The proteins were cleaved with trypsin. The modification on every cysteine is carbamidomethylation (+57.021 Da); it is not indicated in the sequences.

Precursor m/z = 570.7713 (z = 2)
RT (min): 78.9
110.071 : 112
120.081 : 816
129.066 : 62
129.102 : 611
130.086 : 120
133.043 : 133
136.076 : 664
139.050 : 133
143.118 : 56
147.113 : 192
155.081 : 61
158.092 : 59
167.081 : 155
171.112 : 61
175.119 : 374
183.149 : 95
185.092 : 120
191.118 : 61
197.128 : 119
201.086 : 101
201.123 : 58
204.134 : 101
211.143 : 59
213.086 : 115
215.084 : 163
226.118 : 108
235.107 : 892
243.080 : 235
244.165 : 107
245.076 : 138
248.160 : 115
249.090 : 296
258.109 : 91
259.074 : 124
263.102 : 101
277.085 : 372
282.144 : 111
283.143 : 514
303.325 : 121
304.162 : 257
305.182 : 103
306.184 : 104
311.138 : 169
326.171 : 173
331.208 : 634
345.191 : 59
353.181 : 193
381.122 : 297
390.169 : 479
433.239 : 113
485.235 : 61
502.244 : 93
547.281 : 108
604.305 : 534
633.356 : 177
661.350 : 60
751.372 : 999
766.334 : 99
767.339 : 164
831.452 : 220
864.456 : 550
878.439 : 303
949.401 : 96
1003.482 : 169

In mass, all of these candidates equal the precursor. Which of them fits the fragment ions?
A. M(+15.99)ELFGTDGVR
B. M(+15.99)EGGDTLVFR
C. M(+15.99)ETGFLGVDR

Candidate A. Tally of matched b and y ions: 8 for A, 3 for B and 3 for C.

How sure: high, 99%
Fragment ions:
175.119,y1
331.208,y3
547.281,y5
604.305,y6
751.372,y7
864.456,y8
277.085,b2
390.169,b3
158.092,y1-NH3
213.086,b2-CH4SO
259.074,b2-H2O
326.171,b3-CH4SO
249.090,a2
120.081,imm(F)